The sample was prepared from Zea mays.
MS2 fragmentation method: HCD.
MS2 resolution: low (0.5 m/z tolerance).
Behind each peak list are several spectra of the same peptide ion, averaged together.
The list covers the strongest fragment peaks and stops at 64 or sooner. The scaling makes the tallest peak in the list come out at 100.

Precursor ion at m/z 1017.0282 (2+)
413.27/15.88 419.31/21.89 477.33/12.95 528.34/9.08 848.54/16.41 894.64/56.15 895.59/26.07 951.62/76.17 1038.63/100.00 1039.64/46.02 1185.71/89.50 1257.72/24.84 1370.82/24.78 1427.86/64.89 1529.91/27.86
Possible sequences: {"YLDLTGNAFSGPLPPAFPR": "90%"}
Modified residues: none | Elemental formula: C96H141N23O26 | Calculated mass: 2032.0418 Da
Fragment matches: 419.31: y3, 894.64: y8, 951.62: y9, 1038.63: y10, 1185.71: y11, 1370.82: y13, 1427.86: y14, 848.54: b8, 477.33: a4, 895.59: y8 M+1, 1039.64: y10 M+1